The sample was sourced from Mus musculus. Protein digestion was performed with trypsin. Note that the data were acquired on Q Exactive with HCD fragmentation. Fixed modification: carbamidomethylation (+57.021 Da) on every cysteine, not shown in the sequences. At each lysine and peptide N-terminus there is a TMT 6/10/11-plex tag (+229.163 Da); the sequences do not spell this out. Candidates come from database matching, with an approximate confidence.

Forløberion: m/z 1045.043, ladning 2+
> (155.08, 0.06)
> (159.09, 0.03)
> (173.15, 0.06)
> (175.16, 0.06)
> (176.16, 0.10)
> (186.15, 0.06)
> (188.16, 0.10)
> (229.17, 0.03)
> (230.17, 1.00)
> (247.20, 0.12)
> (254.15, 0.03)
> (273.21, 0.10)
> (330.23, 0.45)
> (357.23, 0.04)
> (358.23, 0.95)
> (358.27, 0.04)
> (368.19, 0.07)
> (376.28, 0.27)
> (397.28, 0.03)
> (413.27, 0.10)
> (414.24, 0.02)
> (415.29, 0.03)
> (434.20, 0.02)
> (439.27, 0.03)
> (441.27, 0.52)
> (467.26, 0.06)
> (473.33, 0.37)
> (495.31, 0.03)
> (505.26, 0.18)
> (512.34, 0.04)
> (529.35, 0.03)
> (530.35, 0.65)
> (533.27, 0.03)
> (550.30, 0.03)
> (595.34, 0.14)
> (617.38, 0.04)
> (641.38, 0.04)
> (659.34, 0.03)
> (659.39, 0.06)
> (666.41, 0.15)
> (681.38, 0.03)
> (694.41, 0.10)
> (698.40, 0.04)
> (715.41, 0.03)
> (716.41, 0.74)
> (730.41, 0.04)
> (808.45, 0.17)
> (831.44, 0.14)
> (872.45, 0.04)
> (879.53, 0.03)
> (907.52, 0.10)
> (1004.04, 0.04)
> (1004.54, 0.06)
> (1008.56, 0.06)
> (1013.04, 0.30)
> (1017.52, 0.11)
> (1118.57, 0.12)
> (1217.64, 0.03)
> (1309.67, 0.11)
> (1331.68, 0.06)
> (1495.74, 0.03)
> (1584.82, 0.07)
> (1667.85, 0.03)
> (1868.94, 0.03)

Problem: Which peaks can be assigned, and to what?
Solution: 230.17 is whole tag | 358.23 is b1 | 716.41 is y5 | 530.35 is y3 | 441.27 is b2-CH4SO | 330.23 is a1 | 473.33 is y2 | 1013.04 is precursor-CH4SO++ | 376.28 is y1 | 505.26 is b2 | 808.45 is b6-CH4SO | 831.44 is y6 | 595.34 is b4-CH4SO | 1118.57 is y8 | 1017.52 is y7 | 1309.67 is b10-CH4SO | 694.41 is b5-CH4SO | 907.52 is b7-CH4SO | 368.19 is int PGVN | 1584.82 is y13 | 659.39 is y4 | 1008.56 is b8-CH4SO | 1331.68 is y10 | 155.08 is int PG | 467.26 is int PGVNV | 872.45 is b6 | 641.38 is y4-H2O | 358.27 is y1-H2O | 698.40 is y5-H2O | 512.34 is y3-H2O | 659.34 is b4 | 1495.74 is b12-CH4SO | 1667.85 is y14-CH4SO | 159.09 is imm W | 1217.64 is y9 | 254.15 is int PGV

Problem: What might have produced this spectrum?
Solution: QM[Oxidation]PGVNVTWDGEGPK [99%]